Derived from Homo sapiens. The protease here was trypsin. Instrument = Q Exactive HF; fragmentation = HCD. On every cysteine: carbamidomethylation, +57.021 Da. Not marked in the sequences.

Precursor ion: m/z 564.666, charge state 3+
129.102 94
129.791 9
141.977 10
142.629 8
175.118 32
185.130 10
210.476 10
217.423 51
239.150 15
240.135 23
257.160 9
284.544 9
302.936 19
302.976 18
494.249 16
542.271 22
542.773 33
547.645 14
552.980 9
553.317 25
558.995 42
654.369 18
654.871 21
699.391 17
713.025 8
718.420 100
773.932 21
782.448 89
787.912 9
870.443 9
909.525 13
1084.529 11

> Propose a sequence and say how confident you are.
KQKQNRPIPQWIR [99%]

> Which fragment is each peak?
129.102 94 n/a
129.791 9 n/a
141.977 10 n/a
142.629 8 n/a
175.118 32 y(1)+
185.130 10 n/a
210.476 10 n/a
217.423 51 n/a
239.150 15 b(2)-H2O+
240.135 23 b(2)-NH3+
257.160 9 b(2)+
284.544 9 n/a
302.936 19 n/a
302.976 18 n/a
494.249 16 n/a
542.271 22 n/a
542.773 33 n/a
547.645 14 n/a
552.980 9 n/a
553.317 25 n/a
558.995 42 p-NH3+++
654.369 18 y(10)++
654.871 21 y(10)++ iso1
699.391 17 y(5)+
713.025 8 n/a
718.420 100 y(11)++
773.932 21 y(12)-NH3++
782.448 89 y(12)++
787.912 9 n/a
870.443 9 n/a
909.525 13 y(7)+
1084.529 11 n/a

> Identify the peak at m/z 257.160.
The annotation at m/z 257.160 is b(2)+, which stands for the first 2 residues (KQ), charge 1+.

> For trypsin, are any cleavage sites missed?
Yes, 2; the enzyme did not cut after K1 and K3.

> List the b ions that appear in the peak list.
b2.

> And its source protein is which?
Putative ribosomal protein eL39-like 5 (RPL39P5, Q59GN2), residues 16 to 28 (not unique: other genes encoding it, 1).